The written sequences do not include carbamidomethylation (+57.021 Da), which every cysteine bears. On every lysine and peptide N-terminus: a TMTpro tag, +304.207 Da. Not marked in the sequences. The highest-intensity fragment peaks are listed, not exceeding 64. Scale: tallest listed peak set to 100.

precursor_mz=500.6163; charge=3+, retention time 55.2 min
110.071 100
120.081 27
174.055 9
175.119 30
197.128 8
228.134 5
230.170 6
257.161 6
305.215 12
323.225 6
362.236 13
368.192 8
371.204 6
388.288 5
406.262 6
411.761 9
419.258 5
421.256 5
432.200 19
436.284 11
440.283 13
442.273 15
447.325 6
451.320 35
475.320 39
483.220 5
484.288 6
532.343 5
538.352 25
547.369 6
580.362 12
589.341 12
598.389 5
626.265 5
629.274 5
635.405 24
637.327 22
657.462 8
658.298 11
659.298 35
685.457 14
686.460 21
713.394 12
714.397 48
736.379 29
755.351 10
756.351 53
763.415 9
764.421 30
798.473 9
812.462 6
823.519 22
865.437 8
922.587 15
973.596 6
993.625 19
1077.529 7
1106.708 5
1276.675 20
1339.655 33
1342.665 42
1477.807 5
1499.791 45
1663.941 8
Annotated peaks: y1 +K at 451.32; y2 +S at 538.35; y3 +P at 635.41; b1 +N at 419.26; b2 +W(diox) at 637.33; b4 +LD at 865.44; tag ion at 305.22
Proposed peptide: NW(diox)LDPSK
Probability correct: 0.40
Other contenders: something unlisted (prob. 0.60)

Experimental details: Sample source (organism): Rattus norvegicus. Conditions of this sample: material: hippocampus; time: aged (70 weeks old at start); tmt mix: ethanol gavage and water gavage rats; fraction: 12. Digested with trypsin. The spectra were recorded on Q Exactive HF.